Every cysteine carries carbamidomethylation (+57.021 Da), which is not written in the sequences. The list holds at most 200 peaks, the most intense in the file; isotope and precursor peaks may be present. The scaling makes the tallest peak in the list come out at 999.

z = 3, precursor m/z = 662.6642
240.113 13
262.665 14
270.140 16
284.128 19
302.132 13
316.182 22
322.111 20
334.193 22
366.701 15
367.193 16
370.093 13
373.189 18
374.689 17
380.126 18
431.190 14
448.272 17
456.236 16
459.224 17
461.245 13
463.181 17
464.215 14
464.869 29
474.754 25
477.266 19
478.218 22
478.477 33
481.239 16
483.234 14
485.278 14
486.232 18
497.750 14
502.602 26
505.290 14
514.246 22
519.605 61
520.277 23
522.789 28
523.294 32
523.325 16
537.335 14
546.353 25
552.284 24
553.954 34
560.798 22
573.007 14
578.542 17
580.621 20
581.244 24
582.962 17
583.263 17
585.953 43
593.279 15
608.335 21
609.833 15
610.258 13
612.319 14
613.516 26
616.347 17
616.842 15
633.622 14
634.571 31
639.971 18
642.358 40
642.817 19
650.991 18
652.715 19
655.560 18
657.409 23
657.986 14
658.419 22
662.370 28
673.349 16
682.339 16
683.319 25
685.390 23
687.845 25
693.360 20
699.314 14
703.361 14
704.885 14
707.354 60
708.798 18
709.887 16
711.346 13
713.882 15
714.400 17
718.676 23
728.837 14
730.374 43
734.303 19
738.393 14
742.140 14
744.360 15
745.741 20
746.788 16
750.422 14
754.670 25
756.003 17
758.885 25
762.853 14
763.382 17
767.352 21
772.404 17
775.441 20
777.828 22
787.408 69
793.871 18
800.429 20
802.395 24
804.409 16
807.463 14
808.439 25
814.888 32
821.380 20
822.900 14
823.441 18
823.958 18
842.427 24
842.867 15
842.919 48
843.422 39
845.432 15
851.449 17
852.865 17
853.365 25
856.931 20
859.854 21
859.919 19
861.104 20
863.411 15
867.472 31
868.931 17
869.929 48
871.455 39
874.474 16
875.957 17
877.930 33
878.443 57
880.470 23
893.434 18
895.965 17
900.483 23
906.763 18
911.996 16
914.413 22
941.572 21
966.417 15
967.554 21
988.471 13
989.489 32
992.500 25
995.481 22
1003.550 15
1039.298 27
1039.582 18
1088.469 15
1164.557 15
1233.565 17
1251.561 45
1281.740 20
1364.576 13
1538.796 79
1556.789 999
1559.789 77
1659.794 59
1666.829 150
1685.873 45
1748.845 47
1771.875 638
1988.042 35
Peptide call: DVSQPNNWPRVEELFR
Assignment confidence: low, 45%
Measured neutral mass: 1984.971 Da
Peaks accounted for:
693.36,y5
523.29,y8²⁺
673.35,y10²⁺
730.37,y11²⁺
1556.79,y12
842.92,y13²⁺
1771.88,y14
302.13,b3
1538.80,y12-H2O
1666.83,y13-H2O
877.93,y14-NH3²⁺
284.13,b3-H2O
767.35,b13-H2O²⁺
843.42,y13²⁺ M+1

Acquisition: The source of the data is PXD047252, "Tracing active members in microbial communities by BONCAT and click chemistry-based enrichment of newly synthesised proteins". Organisms in this study: Saccharomyces cerevisiae and Escherichia coli str. K-12 substr. W3110. Sample conditions: extract: newly synthesised protein eluate (amino acid-blocked streptavidin beads). Proteolytic enzyme: trypsin. The instrument used was Bruker Daltonics timsTOF series.